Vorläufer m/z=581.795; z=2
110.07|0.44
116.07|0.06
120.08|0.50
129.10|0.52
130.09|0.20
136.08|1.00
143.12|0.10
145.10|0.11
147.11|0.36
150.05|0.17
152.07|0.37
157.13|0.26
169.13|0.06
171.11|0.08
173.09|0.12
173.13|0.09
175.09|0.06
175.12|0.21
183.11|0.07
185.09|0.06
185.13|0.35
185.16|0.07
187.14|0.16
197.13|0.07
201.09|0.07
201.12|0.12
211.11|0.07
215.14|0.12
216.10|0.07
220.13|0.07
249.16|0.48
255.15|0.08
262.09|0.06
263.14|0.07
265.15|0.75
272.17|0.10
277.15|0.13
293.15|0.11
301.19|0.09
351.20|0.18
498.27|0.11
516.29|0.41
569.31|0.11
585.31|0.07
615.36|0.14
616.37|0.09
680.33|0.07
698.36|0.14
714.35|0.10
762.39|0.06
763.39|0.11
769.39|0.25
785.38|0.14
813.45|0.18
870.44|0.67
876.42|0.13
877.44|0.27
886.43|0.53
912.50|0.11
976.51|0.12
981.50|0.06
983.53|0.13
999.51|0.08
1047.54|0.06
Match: YLTAESFGFK
Probability: 0.90
Other contenders: nothing close
PTMs: none
Molecular formula: C56H79N11O16
Theoretical neutral mass: 1161.5706 Da
Intensity explained: 37%
Stretches of unproven order: G8-F9
Matched peaks:
147.11 → y1
351.20 → y3
498.27 → y4
585.31 → y5
293.15 → y5 2+
714.35 → y6
785.38 → y7
886.43 → y8
999.51 → y9
277.15 → b2
129.10 → y1-H2O
130.09 → y1-NH3
981.50 → y9-H2O
249.16 → a2
120.08 → F immonium
136.08 → Y immonium

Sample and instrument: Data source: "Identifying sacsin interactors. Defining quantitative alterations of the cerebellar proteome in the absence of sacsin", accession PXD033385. The study's record names Homo sapiens and Mus musculus. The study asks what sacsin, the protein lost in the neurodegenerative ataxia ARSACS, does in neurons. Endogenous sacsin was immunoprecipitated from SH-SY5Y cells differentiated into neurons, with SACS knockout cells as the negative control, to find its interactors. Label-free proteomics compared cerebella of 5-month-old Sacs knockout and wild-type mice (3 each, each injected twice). Conditions of this sample: strain: C57BL/6; material: cerebellum; genotype: wild type; extract: whole tissue lysate (8 M urea); method: Orbitrap Exploris 480. Peptides were produced with trypsin as the protease. Acquired with HCD fragmentation.